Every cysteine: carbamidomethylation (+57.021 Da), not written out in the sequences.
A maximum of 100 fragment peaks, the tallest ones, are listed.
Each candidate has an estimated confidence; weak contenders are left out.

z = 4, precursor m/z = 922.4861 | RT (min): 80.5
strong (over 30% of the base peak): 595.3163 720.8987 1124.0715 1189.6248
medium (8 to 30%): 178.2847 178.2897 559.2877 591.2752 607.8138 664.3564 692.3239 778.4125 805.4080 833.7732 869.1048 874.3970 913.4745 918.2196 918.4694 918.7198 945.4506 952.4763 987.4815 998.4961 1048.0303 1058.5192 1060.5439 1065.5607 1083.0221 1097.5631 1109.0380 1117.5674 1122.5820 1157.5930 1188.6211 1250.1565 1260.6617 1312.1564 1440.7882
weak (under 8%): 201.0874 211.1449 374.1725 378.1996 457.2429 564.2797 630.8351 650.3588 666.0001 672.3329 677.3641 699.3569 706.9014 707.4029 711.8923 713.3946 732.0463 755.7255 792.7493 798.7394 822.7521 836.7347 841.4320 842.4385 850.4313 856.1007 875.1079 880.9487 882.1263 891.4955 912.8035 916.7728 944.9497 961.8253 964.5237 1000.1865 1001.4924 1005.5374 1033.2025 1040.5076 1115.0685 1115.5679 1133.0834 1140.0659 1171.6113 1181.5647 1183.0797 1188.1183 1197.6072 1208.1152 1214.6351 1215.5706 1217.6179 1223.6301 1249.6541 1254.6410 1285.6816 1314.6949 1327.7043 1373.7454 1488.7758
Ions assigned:
  378.20 y4
  564.28 y5 +W
  677.36 y6 +L
  778.41 y7 +T
  891.50 y8 +L
  1005.54 y9 +N
  1189.62 y11 +PS
  595.32 y11^2
  1260.66 y12 +A
  630.84 y12^2
  1373.75 y13 +L
  1488.78 y14 +D
  880.95 y18^2
  1124.07 y22^2
  1285.68 y25^2 +PLL
  713.39 b7
  842.44 b8 +E
  913.47 b9 +A
  457.24 b9^2
  1060.54 b10 +F
  1117.57 b11 +G
  559.29 b11^2
  607.81 b12^2 +P
  1327.70 b13 +L
  664.36 b13^2
  1440.79 b14 +L
  720.90 b14^2
  1157.59 b23^2
  1249.65 b25^2 +LA
  1171.61 y11-H2O
  1115.07 y22-H2O^2
  1115.57 y22-NH3^2
  711.89 b14-H2O^2
  918.22 precursor-NH3^4
  201.09 int. EA
  211.14 int. PL
  374.17 int. PEF
  918.47 precursor-NH3^4 M+1
  918.72 precursor-NH3^4 M+2
  1250.16 b25^2 M+1
Match: KASQNAIEAFGPLLPEFLGGSADLAPSNLTLWSGSK
Estimated probability: 99%
Runners-up: none close
Elemental formula: C167H260N42O52
Precursor error: +4.4 ppm
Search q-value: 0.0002
Protein: Transketolase 1 (tktA, P27302)
Protein positions: 359-394
Taxon: Escherichia coli

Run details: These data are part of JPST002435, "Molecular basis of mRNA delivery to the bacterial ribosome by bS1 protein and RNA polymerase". Material from Escherichia coli was analysed. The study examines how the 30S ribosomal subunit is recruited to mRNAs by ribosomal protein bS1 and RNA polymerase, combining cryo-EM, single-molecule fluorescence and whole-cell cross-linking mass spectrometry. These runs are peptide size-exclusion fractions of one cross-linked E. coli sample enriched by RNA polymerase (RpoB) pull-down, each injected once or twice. Experimental condition: fraction: peptide SEC fraction 6. Enzyme: trypsin. Instrument and fragmentation method: Orbitrap Fusion Lumos, HCD.